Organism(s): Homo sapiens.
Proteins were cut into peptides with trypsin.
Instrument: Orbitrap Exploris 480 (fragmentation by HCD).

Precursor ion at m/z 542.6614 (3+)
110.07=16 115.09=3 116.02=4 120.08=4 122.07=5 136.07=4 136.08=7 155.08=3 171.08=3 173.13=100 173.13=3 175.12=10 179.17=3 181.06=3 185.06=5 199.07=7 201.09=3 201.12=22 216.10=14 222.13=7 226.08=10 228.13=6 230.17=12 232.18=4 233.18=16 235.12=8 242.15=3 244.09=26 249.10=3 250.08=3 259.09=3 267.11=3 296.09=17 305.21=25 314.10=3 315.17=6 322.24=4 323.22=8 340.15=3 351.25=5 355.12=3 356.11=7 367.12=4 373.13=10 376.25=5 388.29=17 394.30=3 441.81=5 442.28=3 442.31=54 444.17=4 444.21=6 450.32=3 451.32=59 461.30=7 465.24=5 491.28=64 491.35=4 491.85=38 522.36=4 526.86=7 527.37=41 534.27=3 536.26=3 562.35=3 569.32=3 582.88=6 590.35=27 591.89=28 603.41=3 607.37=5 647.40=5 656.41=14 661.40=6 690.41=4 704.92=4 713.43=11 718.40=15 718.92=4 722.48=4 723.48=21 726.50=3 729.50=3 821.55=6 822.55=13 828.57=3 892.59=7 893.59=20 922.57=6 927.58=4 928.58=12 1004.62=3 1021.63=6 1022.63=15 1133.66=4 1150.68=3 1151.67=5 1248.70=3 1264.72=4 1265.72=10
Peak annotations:
y1+ 451.32
y2++ 442.31
y3++ 491.85
y4++ 527.37
y5++ 591.89
y6++ 656.41
y7++ 713.43
b2+ 201.12
b3+ 315.17
b4+ 444.21
y5-H2O++ 582.88
y6-H2O++ 647.40
y7-NH3++ 704.92
a2+ 173.13
int(NEE-H2O) 355.12
int(NEE) 373.13
int(NEEA) 444.17
int(AVK(tmtpro)) 603.41
intact tag 305.21
Interpretation: SLNEEAVK(tmtpro)K(tmtpro) (confidence 99%)
Formula: C59[13C]14H126N14[15N]4O22
Precursor error: -1.3 ppm
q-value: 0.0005
Measured neutral mass: 1624.962 Da